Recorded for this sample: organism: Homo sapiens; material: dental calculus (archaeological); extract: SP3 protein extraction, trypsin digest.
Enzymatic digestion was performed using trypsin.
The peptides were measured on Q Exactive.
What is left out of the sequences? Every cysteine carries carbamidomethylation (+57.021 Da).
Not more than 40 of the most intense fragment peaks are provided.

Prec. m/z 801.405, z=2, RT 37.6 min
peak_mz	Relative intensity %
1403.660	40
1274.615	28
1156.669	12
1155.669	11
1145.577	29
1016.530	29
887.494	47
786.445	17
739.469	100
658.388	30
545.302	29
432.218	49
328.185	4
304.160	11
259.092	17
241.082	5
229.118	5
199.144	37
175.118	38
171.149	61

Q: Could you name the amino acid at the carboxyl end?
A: Residue: arginine (R).

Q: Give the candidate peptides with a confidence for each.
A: VVEEEQ[Deamidated]TQLLQER
Conf.: 99%

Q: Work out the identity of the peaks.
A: y1 175.118, y2 304.160, y3 432.218, y4 545.302, y5 658.388, y6 786.445, y7 887.494, y8 1016.530, y9 1145.577, y10 1274.615, y11 1403.660, b2 199.144, b3 328.185, a2 171.149, int VE 229.118, int EE-H2O 241.082, int EE 259.092

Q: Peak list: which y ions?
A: y1, y2, y3, y4, y5, y6, y7, y8, y9, y10 and y11.

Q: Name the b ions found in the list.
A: b2 and b3.

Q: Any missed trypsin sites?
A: Zero.

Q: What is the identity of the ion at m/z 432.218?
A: Ion y3 is the peak at m/z 432.218: the last 3 residues (QER), charge 1+.